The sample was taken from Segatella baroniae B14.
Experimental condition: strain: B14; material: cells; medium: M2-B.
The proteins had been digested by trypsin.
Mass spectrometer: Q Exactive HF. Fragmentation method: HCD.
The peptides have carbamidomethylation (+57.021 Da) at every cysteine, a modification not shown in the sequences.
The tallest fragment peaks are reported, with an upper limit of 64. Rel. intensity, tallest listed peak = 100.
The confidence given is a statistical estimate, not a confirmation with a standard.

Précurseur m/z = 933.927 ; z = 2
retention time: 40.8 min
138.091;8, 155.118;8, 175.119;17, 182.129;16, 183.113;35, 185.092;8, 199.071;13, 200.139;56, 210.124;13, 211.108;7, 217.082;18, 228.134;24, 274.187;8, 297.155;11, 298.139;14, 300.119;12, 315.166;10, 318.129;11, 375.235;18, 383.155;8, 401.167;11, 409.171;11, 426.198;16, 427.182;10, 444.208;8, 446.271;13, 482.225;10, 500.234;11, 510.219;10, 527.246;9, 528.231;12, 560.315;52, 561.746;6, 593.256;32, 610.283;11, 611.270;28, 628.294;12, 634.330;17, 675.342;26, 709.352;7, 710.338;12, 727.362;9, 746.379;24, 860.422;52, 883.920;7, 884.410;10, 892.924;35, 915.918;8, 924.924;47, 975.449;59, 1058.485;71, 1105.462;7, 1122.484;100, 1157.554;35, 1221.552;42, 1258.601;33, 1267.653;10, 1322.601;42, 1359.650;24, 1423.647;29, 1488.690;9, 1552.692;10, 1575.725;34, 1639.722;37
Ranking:
1. QVSETTVM[+15.9949]DNADNATVR (confident)
Calculated mass: 1865.8425 Da | Explained intensity: 77% | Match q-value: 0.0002 | Protein: Putative lipoprotein (PBR_1365, D8DUP2) | Location: 60-76 | Protein's organism: Segatella baroniae | Order not fixed by the main ion series: Q1-V2
Fragment annotation: 175.119 [y1] | 199.071 [SE-H2O internal] | 200.139 [a2] | 210.124 [b2-H2O] | 211.108 [b2-NH3] | 217.082 [SE internal] | 228.134 [b2] | 274.187 [y2] | 297.155 [b3-H2O] | 298.139 [b3-NH3] | 300.119 [SET-H2O internal] | 315.166 [b3] | 318.129 [SET internal] | 375.235 [y3] | 426.198 [b4-H2O] | 427.182 [b4-NH3] | 444.208 [b4] | 446.271 [y4] | 527.246 [b5-H2O] | 528.231 [b5-NH3] | 560.315 [y5] | 561.746 [y10++] | 628.294 [b6-H2O] | 675.342 [y6] | 727.362 [b7-H2O] | 746.379 [y7] | 860.422 [y8] | 924.924 [parent-H2O++] | 975.449 [y9] | 1058.485 [y10-CH4SO] | 1105.462 [y10-NH3] | 1122.484 [y10] | 1157.554 [y11-CH4SO] | 1221.552 [y11] | 1258.601 [y12-CH4SO] | 1322.601 [y12] | 1359.650 [y13-CH4SO] | 1423.647 [y13] | 1488.690 [y14-CH4SO] | 1552.692 [y14] | 1575.725 [y15-CH4SO] | 1639.722 [y15]